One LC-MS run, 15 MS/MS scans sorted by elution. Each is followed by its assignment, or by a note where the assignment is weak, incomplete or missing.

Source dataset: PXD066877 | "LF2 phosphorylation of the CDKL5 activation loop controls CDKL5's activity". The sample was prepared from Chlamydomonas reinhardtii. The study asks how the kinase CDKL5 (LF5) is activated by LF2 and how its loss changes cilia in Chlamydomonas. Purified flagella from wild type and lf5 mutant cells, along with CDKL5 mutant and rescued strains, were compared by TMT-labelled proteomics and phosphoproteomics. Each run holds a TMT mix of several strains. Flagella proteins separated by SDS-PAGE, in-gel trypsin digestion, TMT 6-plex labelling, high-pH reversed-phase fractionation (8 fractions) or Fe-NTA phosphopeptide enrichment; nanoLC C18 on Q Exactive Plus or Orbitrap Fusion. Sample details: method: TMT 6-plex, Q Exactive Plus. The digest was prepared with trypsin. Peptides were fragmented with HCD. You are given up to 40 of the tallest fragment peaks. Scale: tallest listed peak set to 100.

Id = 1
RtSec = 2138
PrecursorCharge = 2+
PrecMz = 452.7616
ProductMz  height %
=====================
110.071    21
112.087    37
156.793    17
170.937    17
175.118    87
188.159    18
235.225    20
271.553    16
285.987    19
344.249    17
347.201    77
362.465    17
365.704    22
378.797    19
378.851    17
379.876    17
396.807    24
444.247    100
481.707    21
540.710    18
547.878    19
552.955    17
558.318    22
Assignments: -
Proposed peptide: none found

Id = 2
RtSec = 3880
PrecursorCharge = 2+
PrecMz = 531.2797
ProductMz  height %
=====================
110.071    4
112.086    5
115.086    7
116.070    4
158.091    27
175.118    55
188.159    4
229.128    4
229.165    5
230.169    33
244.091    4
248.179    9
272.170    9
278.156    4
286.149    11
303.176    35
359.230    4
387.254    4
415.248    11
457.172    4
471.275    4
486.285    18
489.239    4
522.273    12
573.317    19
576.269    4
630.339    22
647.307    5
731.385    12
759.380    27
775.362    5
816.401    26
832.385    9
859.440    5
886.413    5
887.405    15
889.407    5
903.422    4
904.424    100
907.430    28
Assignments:
112.086 → immonium R-NH3
158.091 → y_1-NH3
175.118 → y_1
229.128 → y_2-NH3
230.169 → tag ion
244.091 → int GEG
286.149 → y_3-NH3
303.176 → y_3
387.254 → a_3
415.248 → b_3
486.285 → b_4
489.239 → y_5
522.273 → precursor-H2O²⁺
573.317 → b_5
576.269 → y_6
630.339 → b_6
647.307 → y_7
731.385 → a_7
759.380 → b_7
775.362 → y_9
816.401 → b_8
Proposed peptide: (tmt)-GGAASGEGAR (prob. 0.98)
PTMs: a TMT 6/10/11-plex tag on the N-terminus
Formula: C39[13C]4H73N14[15N]O16

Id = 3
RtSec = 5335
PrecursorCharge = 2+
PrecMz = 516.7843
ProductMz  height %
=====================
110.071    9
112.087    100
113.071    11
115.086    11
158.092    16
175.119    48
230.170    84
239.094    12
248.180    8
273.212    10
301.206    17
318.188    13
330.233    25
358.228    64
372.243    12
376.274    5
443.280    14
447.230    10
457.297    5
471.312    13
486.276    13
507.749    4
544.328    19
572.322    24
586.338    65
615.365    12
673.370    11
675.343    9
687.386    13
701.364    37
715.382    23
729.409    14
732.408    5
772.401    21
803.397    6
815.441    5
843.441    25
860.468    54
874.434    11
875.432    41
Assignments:
112.087 → immonium R-NH3
158.092 → y_1-NH3
175.119 → y_1
230.170 → tag ion
330.233 → a_1
358.228 → b_1
457.297 → b_2
544.328 → b_3
615.365 → b_4
675.343 → y_6
729.409 → b_5
Proposed peptide: (tmt)-QVSANER (prob. 0.90)
PTMs: a TMT 6/10/11-plex tag on the N-terminus
Formula: C39[13C]4H74N13[15N]O15

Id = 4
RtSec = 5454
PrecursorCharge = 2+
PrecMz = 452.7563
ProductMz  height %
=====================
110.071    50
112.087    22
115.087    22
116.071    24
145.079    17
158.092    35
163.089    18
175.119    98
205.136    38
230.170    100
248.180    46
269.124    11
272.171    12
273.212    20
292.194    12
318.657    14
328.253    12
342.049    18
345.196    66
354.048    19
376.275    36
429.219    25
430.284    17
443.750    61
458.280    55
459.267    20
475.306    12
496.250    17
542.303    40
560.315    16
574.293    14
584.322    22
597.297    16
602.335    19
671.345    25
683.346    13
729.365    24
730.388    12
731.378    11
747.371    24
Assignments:
112.087 → immonium R-NH3
158.092 → y_1-NH3
175.119 → y_1
230.170 → tag ion
345.196 → b_1
443.750 → precursor-H2O²⁺
459.267 → y_5
542.303 → y_6-H2O
560.315 → y_6
730.388 → b_6
Proposed peptide: (tmt)-DTGAVGR (prob. 0.60)

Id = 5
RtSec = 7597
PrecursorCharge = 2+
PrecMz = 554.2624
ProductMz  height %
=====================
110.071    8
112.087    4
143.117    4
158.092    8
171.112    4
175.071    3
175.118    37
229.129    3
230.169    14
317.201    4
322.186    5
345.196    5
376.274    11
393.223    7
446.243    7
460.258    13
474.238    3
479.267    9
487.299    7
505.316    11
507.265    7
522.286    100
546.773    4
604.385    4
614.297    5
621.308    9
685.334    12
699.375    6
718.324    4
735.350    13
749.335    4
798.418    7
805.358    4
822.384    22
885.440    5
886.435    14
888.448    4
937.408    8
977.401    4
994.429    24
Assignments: -
Proposed peptide: no reliable match

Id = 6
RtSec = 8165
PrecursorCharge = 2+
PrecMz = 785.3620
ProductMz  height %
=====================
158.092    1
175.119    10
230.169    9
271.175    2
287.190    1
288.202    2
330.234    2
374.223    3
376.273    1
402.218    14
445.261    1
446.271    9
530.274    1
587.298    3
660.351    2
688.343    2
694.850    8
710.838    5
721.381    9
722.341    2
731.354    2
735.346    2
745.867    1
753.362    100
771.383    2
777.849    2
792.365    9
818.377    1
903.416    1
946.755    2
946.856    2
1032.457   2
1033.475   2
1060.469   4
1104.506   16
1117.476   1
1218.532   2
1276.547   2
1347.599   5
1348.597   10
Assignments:
158.092 → y_1-NH3
175.119 → y_1
230.169 → tag ion
271.175 → y_2-NH3
287.190 → b_1
288.202 → y_2
374.223 → a_2
402.218 → b_2
445.261 → a_3
446.271 → y_4
530.274 → b_4
587.298 → b_5
660.351 → a_6
688.343 → b_6
735.346 → y_6
753.362 → precursor-CH4SO²⁺
771.383 → b_7-CH4SO
818.377 → y_7-CH4SO
1033.475 → y_10-CH4SO
1104.506 → y_11-CH4SO
1117.476 → b_10-CH4SO
Proposed peptide: (tmt)-GDAGGTM(ox)C(cam)EGTLR (prob. 0.95)
PTMs: a TMT 6/10/11-plex tag on the N-terminus, oxidation on M7 and carbamidomethylation on C8
Formula: C58[13C]4H105N18[15N]O24S2

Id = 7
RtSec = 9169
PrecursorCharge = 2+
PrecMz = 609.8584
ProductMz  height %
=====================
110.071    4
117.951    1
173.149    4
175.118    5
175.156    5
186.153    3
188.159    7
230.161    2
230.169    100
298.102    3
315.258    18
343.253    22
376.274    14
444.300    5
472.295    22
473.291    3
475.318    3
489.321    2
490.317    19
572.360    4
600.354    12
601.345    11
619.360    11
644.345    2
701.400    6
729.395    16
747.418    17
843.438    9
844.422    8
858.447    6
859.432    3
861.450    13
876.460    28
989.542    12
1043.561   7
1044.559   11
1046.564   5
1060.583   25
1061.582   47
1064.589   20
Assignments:
230.169 → tag ion
315.258 → a_1
343.253 → b_1
376.274 → y_1
444.300 → a_2
472.295 → b_2
572.360 → a_3
600.354 → b_3
601.345 → precursor-NH3²⁺
619.360 → y_4
747.418 → y_5
843.438 → b_6
858.447 → y_6-H2O
859.432 → y_6-NH3
876.460 → y_6
Proposed peptide: (tmt)-IEQADGK(tmt) (prob. 0.30)

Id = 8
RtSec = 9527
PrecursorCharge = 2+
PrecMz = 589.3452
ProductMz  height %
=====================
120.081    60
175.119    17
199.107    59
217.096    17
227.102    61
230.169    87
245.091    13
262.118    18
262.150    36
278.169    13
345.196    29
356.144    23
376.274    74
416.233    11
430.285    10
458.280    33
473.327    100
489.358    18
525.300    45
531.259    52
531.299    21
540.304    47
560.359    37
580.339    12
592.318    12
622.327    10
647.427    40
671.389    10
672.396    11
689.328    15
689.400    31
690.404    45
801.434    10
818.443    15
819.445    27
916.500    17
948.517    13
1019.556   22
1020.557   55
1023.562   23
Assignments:
230.169 → tag ion
376.274 → y_1
416.233 → b_2
489.358 → y_2
531.259 → b_3
580.339 → precursor-H2O²⁺
647.427 → y_4
689.328 → b_5
Proposed peptide: (tmt)-GEDGTLK(tmt) (prob. 0.25)

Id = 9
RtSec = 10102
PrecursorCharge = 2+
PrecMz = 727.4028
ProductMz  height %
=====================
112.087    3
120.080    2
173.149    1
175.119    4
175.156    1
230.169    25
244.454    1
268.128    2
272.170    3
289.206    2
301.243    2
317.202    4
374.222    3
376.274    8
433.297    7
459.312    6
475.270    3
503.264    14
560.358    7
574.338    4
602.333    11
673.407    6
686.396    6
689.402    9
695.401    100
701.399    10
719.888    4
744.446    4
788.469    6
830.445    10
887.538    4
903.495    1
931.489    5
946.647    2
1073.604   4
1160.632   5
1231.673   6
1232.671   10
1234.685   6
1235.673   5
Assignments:
230.169 → tag ion
289.206 → a_1
317.202 → b_1
374.222 → b_2
376.274 → y_1
459.312 → y_2-CH4SO
475.270 → a_3
503.264 → b_3
560.358 → y_3-CH4SO
574.338 → a_4
602.333 → b_4
673.407 → a_5
689.402 → y_4-CH4SO
695.401 → precursor-CH4SO²⁺
701.399 → b_5
788.469 → y_5-CH4SO
830.445 → b_6
887.538 → y_6-CH4SO
903.495 → a_7
931.489 → b_7
1073.604 → y_8-CH4SO
Proposed peptide: (tmt)-SGEVVETM(ox)K(tmt) (prob. 0.95)
PTMs: a TMT 6/10/11-plex tag on the N-terminus, oxidation on M8 and a TMT 6/10/11-plex tag on K9
Formula: C56[13C]8H110N12[15N]2O21S

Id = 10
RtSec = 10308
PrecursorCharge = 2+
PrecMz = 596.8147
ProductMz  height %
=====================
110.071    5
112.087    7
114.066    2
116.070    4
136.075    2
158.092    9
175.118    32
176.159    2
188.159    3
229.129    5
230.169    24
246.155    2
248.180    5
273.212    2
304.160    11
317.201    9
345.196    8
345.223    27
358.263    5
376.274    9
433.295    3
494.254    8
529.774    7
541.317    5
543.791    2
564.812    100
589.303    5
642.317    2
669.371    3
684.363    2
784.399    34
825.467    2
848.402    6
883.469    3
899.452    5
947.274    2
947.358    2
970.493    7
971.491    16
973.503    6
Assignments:
112.087 → immonium R-NH3
158.092 → y_1-NH3
175.118 → y_1
229.129 → y_2-NH3
230.169 → tag ion
246.155 → y_2
317.201 → a_1
345.196 → b_1
345.223 → y_3
541.317 → b_3-CH4SO
564.812 → precursor-CH4SO²⁺
669.371 → b_4-CH4SO
684.363 → y_6-NH3
784.399 → b_5-CH4SO
848.402 → b_5
883.469 → b_6-CH4SO
Proposed peptide: (tmt)-DM(ox)LQDVAR (prob. 0.60)

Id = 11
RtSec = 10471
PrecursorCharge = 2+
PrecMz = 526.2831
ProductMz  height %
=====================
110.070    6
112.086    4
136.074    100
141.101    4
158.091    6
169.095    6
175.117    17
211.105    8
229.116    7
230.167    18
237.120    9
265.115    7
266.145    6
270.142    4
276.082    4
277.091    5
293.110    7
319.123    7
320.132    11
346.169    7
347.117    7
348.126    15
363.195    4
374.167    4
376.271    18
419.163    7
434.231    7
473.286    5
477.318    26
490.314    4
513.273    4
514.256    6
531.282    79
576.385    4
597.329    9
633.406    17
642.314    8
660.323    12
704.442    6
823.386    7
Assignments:
230.167 → tag ion
376.271 → y_1
477.318 → y_2
704.442 → y_4
Proposed peptide: (ac)-M(ox)SALNTK(tmt) (prob. 0.60)

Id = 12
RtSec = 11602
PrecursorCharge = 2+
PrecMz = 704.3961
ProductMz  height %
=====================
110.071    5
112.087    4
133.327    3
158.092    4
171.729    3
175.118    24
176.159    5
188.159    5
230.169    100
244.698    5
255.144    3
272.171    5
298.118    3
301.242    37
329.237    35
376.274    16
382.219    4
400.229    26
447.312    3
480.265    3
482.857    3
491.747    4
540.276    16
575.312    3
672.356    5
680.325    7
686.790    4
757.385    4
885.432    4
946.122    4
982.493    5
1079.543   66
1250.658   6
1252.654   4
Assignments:
112.087 → immonium R-NH3
158.092 → y_1-NH3
175.118 → y_1
230.169 → tag ion
255.144 → y_2-NH3
272.171 → y_2
301.242 → a_1
329.237 → b_1
382.219 → y_3-H2O
400.229 → y_3
491.747 → y_8²⁺
540.276 → y_9²⁺
680.325 → int PPQELD
757.385 → y_6
885.432 → y_7
982.493 → y_8
1079.543 → y_9
Proposed peptide: (tmt)-VPPQELDQPR (prob. 0.90)
PTMs: a TMT 6/10/11-plex tag on the N-terminus
Formula: C59[13C]4H103N16[15N]O19

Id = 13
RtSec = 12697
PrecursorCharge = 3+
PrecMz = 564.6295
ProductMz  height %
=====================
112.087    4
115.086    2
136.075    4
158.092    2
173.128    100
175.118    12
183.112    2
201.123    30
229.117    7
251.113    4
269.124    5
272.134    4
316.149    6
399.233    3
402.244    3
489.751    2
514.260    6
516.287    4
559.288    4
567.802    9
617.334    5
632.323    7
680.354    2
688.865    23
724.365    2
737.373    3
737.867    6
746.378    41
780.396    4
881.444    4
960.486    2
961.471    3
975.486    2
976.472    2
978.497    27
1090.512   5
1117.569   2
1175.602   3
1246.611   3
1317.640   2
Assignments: -
Proposed peptide: unknown

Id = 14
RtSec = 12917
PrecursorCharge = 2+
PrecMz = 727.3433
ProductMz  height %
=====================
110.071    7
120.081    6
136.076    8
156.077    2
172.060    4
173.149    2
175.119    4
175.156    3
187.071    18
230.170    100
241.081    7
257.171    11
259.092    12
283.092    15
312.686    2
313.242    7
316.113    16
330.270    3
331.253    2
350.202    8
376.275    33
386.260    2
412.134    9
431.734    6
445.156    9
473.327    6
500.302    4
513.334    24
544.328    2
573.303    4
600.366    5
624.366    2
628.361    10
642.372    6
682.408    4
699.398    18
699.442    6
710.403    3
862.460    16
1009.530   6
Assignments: -
Proposed peptide: not identified

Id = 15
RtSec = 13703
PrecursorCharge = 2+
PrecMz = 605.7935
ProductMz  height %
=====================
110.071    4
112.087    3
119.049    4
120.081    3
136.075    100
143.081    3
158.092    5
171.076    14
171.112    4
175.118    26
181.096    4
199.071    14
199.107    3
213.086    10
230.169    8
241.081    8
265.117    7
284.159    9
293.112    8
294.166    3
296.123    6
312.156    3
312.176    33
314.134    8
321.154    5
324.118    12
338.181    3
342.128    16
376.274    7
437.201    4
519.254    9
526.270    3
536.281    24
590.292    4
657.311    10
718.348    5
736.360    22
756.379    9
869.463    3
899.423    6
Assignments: -
Proposed peptide: no reliable match